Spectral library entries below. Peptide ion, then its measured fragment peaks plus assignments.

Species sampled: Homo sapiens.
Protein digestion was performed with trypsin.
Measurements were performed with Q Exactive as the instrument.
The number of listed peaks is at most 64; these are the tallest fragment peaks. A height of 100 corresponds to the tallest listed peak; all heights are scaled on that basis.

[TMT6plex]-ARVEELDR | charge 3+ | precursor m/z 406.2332
110.071   21%
112.087   20% imm(R-NH3)
113.070   4%
115.086   15%
116.070   19%
134.076   4%
158.056   7%
158.092   23% y1-NH3
172.096   5%
175.119   100% y1
197.128   5%
201.123   4% int(VE-CO)
211.118   5%
211.155   5%
212.103   4%
213.087   4%
215.139   4%
229.118   9% int(VE)
229.157   12% b2++
230.170   38% intact tag
231.097   5% int(EE-CO)
235.170   23%
241.081   4% int(EE-H2O)
255.108   4%
257.170   17%
259.092   6% int(EE)
273.119   18% y2-NH3
273.211   9% a1
285.165   4%
290.145   13% y2
301.206   16% b1
318.233   23%
329.215   14%
343.212   21% b4++
376.275   31%
386.202   5% y3-NH3
393.736   29%
403.229   26% y3
412.286   20%
415.286   9%
440.281   48% b2-NH3
450.278   9%
464.276   4% b6++
511.355   11%
513.334   11%
514.261   9% y4-H2O
521.789   10% b7++
530.298   4%
530.794   8%
531.286   11%
532.271   22% y4
539.349   20% b3-NH3
625.294   4%
640.397   5%
643.303   14% y5-H2O
659.343   6%
660.342   6%
661.312   20% y5
668.393   14% b4-NH3
760.382   14% y6
797.431   6% b5-NH3
814.461   4% b5
887.458   4%
888.455   5%
Probability: 99%

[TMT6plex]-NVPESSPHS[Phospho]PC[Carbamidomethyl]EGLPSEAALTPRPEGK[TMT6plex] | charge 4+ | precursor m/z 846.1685
110.071   26% imm(H)
115.086   8%
136.075   7%
157.097   6% int(SP-CO)
167.081   11% int(SP-H2O)
175.156   9%
176.159   12%
185.092   9% int(SP)
188.159   14%
207.123   16% int(PH-CO)
227.102   9% int(PE)
230.095   9% int(PC[Carbamidomethyl]-CO)
230.170   100% intact tag
235.118   40% int(PH)
236.102   10%
248.180   13%
258.090   14% int(PC[Carbamidomethyl])
260.150   10%
296.123   17% int(PES-H2O)
304.140   9%
314.134   7% int(PES)
316.217   8% a1
327.111   8%
344.212   66% b1
347.102   15% int(C[Carbamidomethyl]EG)
376.274   32% y1
385.171   10% int(PSEA)
387.132   8% int(PC[Carbamidomethyl]E)
415.285   36% a2
433.296   23% y2
443.280   100% b2
444.154   11% int(PC[Carbamidomethyl]EG)
456.208   7% int(PSEAA)
513.177   7%
529.242   15%
539.281   8% b8++
573.791   17% b9-H3PO4++
617.347   8%
634.878   12% y10++
641.381   7% y4-H2O
659.391   27% y4
669.377   27% b4
738.396   15% b5-H2O
756.406   31% b5
765.436   24%
774.444   11%
790.391   8%
791.441   64% y13++
795.361   11% b13-H3PO4++
797.430   41%
806.436   16%
815.443   17% a6
825.426   26% b6-H2O
843.438   56% b6
876.494   13% y15++
895.517   14% y6-NH3
912.549   11% y6
941.016   8% y16++
1013.592   8% y7
1069.553   7% y18++
1146.574   9% b9-H3PO4
1423.752   8%
1424.746   15%
1581.878   20% y13
Probability: 98%

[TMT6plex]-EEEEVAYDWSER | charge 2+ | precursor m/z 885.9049
112.086   10% imm(R-NH3)
115.086   10%
116.070   10%
120.080   8%
136.075   35% imm(Y)
148.148   8%
158.092   18% y1-NH3
159.091   54% imm(W)
175.118   80% y1
176.159   12%
184.058   9%
188.159   21%
198.076   10%
202.084   8%
203.764   10%
205.722   8%
207.112   8%
218.303   8%
230.169   100% intact tag
241.082   9% int(EE-H2O)
248.180   12%
259.092   13% int(EE)
274.118   8% int(WS)
277.897   9%
287.109   10%
293.352   8%
304.160   11% y2
331.217   32% a1
347.264   9%
359.212   22% b1
376.275   57%
488.254   19% b2
489.357   11%
543.218   12%
558.443   9%
560.246   9% y4-NH3
577.271   82% y4
589.300   12% a3
617.297   33% b3
658.420   10%
718.343   27% a4
746.337   74% b4
817.413   13% a5
845.404   23% b5
866.728   9%
916.447   25% b6
919.049   8%
953.567   12%
1194.532   19% b8
1195.539   30%
1563.618   10%
1613.680   14%
Probability: 99%